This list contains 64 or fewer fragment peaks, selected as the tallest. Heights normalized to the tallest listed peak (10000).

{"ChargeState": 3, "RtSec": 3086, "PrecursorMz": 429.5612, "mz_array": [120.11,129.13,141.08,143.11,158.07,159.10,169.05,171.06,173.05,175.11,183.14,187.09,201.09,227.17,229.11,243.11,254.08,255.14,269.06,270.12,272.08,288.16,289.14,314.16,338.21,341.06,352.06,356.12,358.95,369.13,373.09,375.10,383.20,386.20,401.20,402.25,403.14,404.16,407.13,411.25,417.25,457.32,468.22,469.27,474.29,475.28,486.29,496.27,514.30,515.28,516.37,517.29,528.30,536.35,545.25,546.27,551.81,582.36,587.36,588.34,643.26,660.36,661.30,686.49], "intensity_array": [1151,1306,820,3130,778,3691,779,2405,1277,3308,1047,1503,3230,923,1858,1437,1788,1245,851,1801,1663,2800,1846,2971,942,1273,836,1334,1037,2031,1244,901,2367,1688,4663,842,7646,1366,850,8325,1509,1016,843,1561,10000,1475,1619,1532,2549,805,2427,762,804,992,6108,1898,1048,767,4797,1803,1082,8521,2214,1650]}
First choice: LSAELLDAANNR
Estimated confidence: 99%
Modifications: none | Chemical formula: C53H91N17O20 | Calculated monoisotopic mass: 1285.6626 Da | Bond coverage: 10 of 11 | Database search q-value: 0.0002 | Source protein: Small ribosomal subunit protein uS7 (rpsG, A9W4P7) | Taxon: Methylorubrum extorquens | Precursor neutral mass: 1285.662 Da | Order not fixed by the main ion series: A3-E4
Assigned peaks: 474.29 y4; 660.36 y6; 403.14 y3; 545.25 y5; 587.36 y11^2; 401.20 b4; 175.11 y1; 201.09 b2; 314.16 b6^2; 514.30 b5; 383.20 b4-18; 661.30 y6+i; 546.27 y5+i; 289.14 y2; 386.20 y3-17; 272.08 b3 or y2-17; 486.29 a5; 496.27 b5-18; 475.28 y4+i; 404.16 y3+i; 183.14 b2-18; 402.25 b4+i; 515.28 b5+i; 158.07 y1-17

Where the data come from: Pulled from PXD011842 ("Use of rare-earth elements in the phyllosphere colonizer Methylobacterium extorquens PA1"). Taxonomy: Methylorubrum extorquens PA1. Experimental condition: strain: PA1; material: bacterial cells. The protein sample was treated with trypsin for digestion. Data were collected with HCD fragmentation on Orbitrap Fusion. Low-resolution MS/MS; allow 0.5 m/z on fragment masses.